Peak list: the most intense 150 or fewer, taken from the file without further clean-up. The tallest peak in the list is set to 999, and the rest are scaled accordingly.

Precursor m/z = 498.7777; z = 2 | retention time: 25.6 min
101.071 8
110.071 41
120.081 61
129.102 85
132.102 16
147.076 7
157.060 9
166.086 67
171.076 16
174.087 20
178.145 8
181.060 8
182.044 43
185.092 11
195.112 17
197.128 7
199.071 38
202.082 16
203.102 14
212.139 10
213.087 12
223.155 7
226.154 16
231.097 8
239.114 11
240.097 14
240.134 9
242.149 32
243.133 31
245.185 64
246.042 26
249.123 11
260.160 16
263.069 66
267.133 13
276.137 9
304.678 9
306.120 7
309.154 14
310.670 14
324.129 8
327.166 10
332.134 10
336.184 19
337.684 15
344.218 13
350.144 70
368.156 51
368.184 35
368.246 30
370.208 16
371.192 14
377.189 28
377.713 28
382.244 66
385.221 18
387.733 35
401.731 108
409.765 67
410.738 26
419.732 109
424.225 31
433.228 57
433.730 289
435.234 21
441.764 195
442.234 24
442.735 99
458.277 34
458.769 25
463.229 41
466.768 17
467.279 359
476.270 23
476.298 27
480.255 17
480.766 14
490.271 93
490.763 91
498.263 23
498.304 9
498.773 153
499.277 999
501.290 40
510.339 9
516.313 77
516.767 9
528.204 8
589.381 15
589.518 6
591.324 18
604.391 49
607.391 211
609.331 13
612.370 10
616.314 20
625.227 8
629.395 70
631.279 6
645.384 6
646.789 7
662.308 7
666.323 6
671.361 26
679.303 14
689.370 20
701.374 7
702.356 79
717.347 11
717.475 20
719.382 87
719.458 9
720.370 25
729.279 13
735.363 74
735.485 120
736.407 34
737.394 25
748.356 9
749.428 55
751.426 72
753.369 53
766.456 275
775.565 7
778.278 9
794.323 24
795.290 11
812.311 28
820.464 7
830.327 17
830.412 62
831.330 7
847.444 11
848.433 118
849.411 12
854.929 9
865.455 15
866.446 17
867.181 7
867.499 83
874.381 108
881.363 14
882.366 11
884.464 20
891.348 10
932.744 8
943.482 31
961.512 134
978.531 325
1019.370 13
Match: ETHLKQQL, near certain, 99%
PTMs: none
Calculated monoisotopic mass: 995.5400 Da
Mass error: +0.9 ppm
Source protein: Alpha-taxilin (TXLNA, P40222)
Observed mass: 995.541 Da
Order not fixed by the main ion series: none
Peak labels:
132.102 y1
260.160 y2
516.313 y4
629.395 y5
766.456 y6
867.499 y7
231.097 b2
368.156 b3
609.331 b5
737.394 b6
865.455 b7
433.228 b7++
242.149 y2-H2O
243.133 y2-NH3
370.208 y3-H2O
371.192 y3-NH3
498.304 y4-H2O
612.370 y5-NH3
749.428 y6-NH3
213.087 b2-H2O
350.144 b3-H2O
463.229 b4-H2O
591.324 b5-H2O
719.382 b6-H2O
720.370 b6-NH3
847.444 b7-H2O
848.433 b7-NH3
424.225 b7-H2O++
203.102 a2
498.773 precursor++
385.221 internal-KQQ
101.071 imm Q
110.071 imm H

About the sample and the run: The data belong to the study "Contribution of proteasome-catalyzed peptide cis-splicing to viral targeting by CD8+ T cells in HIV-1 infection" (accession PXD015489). The sample originates from Homo sapiens. Sample conditions: strain: C8166; material: T cell line cells; treatment: HIV-1 IIIB infection; extract: HLA class I-bound peptides (W6/32 immunoprecipitation). Data were acquired on peptides that had not been treated with a protease. What were the spectra measured on? Orbitrap Fusion Lumos.